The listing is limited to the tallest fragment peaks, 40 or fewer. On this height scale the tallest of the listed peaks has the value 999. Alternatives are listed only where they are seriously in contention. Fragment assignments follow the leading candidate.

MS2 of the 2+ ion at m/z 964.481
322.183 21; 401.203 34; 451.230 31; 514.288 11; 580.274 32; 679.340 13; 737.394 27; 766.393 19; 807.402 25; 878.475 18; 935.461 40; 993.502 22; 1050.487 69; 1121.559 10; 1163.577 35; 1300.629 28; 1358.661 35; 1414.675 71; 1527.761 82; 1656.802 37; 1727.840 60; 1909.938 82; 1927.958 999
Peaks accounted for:
m/z 401.20: b_4
m/z 451.23: y_3
m/z 514.29: b_5
m/z 580.27: y_4
m/z 679.34: y_5
m/z 807.40: y_6
m/z 878.48: b_9
m/z 935.46: y_7
m/z 993.50: b_10
m/z 1050.49: y_8
m/z 1121.56: b_11
m/z 1163.58: y_9
m/z 1300.63: y_10
m/z 1414.68: y_12
m/z 1527.76: y_13
m/z 1656.80: y_14
m/z 1727.84: y_15
m/z 1927.96: precursor
Best match: SLAELGGHLDQQVEEFR
How sure: very high
Modified residues: none
Chemical formula: C83H130N24O29
Calculated mass: 1926.9436 Da
Intensity explained: 90%
Bonds covered: 12 of 16
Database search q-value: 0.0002
Precursor neutral mass: 1926.947 Da
Residues whose order the peaks leave open: S1-L2, E15-R17

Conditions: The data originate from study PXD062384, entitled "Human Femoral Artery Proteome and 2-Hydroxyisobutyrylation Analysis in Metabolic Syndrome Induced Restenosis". Sample from Homo sapiens. Protein digestion was performed with trypsin. Note that the instrument was timsTOF Pro. Multiply charged fragments may be listed at their singly charged m/z, since the data were charge-deconvoluted.